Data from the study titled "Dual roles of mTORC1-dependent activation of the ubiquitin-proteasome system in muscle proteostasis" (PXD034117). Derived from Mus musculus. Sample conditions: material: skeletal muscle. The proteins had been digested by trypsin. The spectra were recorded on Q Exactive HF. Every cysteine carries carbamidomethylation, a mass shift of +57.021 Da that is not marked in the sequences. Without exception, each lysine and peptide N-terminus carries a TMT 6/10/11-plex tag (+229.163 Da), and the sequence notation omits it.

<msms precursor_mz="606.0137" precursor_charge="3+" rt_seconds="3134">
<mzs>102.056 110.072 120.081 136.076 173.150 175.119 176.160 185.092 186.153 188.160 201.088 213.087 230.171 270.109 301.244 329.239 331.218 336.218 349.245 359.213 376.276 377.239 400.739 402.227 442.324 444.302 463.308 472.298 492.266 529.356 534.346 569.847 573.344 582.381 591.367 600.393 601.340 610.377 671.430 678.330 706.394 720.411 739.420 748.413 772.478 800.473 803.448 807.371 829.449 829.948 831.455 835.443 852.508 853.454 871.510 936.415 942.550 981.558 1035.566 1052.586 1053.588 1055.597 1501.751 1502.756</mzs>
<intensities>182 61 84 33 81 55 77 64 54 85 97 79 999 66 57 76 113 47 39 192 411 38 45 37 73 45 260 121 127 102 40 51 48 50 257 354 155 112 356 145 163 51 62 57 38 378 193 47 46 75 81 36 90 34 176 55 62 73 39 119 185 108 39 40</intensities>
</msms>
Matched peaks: 376.276 [y1], 463.308 [y2], 534.346 [y3], 591.367 [y4], 706.394 [y5], 803.448 [y6], 402.227 [y6++], 329.239 [b1], 442.324 [b2], 529.356 [b3], 600.393 [b4], 671.430 [b5], 800.473 [b6], 871.510 [b7], 942.550 [b8], 582.381 [b4-H2O], 301.244 [a1], 772.478 [a6], 270.109 [internal PDG], 102.056 [Imm-E], 230.171 [cleaved tag]
Best candidate: VLSAAEAAAPDGASK - 0.99
PTMs: only the fixed ones
Molecular formula: C73[13C]8H136N18[15N]2O26
Theoretical neutral mass: 1815.0144 Da
Precursor error: +2.7 ppm
Bond coverage: 14 of 14
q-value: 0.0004
Source protein: N-alpha-acetyltransferase 30 (Naa30, Q8CES0)
Location: 105-119
Species: Mus musculus
Measured neutral mass: 1815.019 Da